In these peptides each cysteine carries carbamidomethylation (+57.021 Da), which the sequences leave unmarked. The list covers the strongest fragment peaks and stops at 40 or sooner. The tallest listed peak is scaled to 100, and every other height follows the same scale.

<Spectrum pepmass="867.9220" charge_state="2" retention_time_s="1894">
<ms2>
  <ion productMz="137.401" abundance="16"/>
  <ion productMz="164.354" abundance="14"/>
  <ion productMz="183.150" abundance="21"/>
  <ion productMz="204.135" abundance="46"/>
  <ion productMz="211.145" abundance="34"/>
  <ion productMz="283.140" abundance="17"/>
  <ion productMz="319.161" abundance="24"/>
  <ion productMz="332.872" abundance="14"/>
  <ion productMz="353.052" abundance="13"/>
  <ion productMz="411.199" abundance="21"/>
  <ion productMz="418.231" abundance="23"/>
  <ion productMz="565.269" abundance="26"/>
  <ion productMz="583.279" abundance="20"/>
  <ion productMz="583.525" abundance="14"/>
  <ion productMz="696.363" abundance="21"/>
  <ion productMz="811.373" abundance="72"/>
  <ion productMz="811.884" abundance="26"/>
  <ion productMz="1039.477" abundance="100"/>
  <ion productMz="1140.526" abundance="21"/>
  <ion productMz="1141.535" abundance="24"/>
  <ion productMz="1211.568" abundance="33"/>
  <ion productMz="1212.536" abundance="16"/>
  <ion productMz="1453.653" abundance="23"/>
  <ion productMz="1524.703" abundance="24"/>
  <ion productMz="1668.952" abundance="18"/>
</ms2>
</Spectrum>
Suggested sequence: LPAGGQATPMTYEVN[Deamidated]GK
Match confidence: 99%
Modified residues: deamidation on N15; Elemental formula: C75H119N19O26S; Intensity explained: 74%; Backbone bonds with an ion: 9 of 16; From protein: Quinoprotein glucose dehydrogenase (gcd, P15877); Position in protein: 749-765; Taxon: Escherichia coli; Observed mass: 1733.829 Da; Residues whose order the peaks leave open: L1-P2, G4-Q6, P9-M10, T11-E13, G16-K17
Peak annotations: 183.150 is a2 | 204.135 is y2 | 211.145 is b2 | 283.140 is int(PAGG) | 319.161 is y3 | 411.199 is int(PAGGQ) | 418.231 is y4 | 696.363 is b8 | 811.373 is y7 | 1039.477 is y9 | 1140.526 is y10 | 1141.535 is y10 isotope | 1211.568 is y11 | 1453.653 is y14 | 1524.703 is y15

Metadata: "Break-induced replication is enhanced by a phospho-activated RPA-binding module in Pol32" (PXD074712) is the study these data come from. The study's record names Escherichia coli and Saccharomyces cerevisiae. Sample details: material: recombinant Trx-Pol32 RBM (aa 248-264) fusion protein expressed in E. coli; treatment: in vitro kinase reaction with TAP-tagged Cka2. Digestion protease: trypsin. Fragmentation by HCD; spectra measured on Orbitrap Exploris 480.